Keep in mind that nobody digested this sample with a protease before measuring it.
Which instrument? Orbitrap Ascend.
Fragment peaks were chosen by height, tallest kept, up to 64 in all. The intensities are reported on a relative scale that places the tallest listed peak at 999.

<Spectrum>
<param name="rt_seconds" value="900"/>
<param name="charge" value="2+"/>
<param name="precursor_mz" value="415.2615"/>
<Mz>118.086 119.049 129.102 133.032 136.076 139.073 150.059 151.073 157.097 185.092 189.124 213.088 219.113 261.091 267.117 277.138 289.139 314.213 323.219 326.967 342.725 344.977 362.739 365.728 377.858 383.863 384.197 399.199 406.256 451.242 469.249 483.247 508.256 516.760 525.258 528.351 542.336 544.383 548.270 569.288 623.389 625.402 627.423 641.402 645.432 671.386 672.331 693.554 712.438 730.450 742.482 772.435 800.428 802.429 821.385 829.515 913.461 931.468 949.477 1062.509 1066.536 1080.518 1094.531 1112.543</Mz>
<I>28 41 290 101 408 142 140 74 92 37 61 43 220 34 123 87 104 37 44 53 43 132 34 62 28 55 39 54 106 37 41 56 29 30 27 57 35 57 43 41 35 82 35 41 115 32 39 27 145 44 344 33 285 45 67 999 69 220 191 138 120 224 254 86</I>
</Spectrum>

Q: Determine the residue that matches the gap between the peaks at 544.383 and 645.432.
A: Between the peaks lies a gap of 101.049, matching threonine (T), for which the residue mass is 101.048.

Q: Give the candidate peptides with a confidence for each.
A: {"SPTKKVAV": 0.99}

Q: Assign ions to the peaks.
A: 118.09 -> y(1) | 189.12 -> y(2) | 544.38 -> y(5) | 645.43 -> y(6) | 323.22 -> y(6)(2+) | 742.48 -> y(7) | 185.09 -> b(2) | 542.34 -> b(5) | 641.40 -> b(6) | 712.44 -> b(7) | 627.42 -> y(6)-H2O | 314.21 -> y(6)-H2O(2+) | 362.74 -> y(7)-H2O(2+) | 623.39 -> b(6)-H2O | 157.10 -> a(2) | 406.26 -> precursor-H2O(2+) | 829.52 -> precursor